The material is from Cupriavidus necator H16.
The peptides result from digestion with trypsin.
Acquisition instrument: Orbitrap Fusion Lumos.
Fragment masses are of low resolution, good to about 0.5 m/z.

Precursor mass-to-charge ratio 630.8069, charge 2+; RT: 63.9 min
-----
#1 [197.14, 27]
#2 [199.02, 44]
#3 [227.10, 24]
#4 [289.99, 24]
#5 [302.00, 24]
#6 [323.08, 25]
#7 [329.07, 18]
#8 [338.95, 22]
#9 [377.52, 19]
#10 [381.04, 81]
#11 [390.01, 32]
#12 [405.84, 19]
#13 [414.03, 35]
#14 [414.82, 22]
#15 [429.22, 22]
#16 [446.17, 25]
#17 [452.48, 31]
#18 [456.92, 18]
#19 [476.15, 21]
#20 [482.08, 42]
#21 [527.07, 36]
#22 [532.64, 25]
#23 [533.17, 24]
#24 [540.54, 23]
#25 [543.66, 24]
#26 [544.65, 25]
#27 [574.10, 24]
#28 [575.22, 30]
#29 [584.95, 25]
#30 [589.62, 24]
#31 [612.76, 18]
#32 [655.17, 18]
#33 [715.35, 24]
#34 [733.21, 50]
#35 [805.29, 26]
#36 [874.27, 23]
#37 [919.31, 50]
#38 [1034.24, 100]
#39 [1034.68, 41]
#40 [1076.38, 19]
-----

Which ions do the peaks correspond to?
a2 (199.02) | b2 (227.10) | y2 (289.99) | a4 (429.22) | y4 (476.15) | y11++ (574.10) | y5 (575.22) | y7 (733.21) | y9 (919.31) | y10 (1034.24)

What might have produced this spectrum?
LLDDAGTVADDR [99%]

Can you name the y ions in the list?
y2, y4, y5, y7, y9, y10 and y11.

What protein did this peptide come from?
Protein CbxX, plasmid (cbxXP, Q04540), residues 277 to 288.

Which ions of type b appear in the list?
b2.